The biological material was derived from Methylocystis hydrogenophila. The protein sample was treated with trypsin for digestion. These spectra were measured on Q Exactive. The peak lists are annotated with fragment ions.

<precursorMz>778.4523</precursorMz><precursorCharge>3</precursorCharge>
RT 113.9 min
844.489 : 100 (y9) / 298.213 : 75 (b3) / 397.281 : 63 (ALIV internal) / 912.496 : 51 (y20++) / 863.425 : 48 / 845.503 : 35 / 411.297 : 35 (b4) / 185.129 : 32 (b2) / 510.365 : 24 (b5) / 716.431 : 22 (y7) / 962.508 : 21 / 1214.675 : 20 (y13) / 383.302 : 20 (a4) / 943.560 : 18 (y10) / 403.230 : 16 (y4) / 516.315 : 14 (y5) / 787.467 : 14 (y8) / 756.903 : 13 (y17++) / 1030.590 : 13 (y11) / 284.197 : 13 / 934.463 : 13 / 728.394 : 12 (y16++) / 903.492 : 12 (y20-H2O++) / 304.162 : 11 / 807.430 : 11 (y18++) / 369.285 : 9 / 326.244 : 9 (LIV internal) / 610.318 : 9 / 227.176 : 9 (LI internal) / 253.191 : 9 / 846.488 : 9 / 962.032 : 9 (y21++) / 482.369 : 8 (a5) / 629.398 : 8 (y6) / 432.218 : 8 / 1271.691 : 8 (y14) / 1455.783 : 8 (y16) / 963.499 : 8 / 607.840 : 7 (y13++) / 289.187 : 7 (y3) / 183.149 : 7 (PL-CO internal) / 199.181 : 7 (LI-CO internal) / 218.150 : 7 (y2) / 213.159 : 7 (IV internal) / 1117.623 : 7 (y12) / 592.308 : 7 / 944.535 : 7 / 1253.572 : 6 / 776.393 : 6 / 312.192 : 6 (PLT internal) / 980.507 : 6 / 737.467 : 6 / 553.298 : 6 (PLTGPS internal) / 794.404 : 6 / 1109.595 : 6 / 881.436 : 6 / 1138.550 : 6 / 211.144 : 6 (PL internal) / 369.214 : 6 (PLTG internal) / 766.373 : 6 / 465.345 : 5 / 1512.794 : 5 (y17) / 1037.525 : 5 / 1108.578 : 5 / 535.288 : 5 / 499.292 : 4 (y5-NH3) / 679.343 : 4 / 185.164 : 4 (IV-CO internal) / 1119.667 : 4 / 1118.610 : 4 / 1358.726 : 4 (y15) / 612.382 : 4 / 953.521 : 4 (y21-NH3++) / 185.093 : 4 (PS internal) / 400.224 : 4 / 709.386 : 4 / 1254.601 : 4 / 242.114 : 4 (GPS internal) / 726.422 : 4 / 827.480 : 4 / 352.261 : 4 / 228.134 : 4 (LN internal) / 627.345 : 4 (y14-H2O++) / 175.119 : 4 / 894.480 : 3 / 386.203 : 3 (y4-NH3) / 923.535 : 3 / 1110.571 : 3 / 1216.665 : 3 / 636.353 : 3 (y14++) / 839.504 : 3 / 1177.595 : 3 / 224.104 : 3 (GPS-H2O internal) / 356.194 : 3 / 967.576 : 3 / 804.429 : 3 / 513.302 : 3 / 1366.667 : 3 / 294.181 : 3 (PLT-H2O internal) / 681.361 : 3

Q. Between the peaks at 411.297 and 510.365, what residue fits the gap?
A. The separation is 99.068, consistent with valine (V) at residue mass 99.068.

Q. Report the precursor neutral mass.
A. 2332.335 Da. Working: subtract the proton mass 1.00728 from the m/z, then multiply by 3.

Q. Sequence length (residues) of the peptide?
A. Number of residues: 25.

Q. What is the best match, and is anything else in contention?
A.
1. IALIVPLTGPSGPSSVGASLLNAAK (0.99)

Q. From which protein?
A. Penicillin-binding protein activator (EHO51_04030, A0A3G8M4U5, Methylocystis rosea), residues 72 to 96.

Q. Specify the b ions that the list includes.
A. b2, b3, b4 and b5.

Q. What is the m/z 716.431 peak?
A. At m/z 716.431: y7, corresponding to the last 7 residues (SLLNAAK), charge 1+.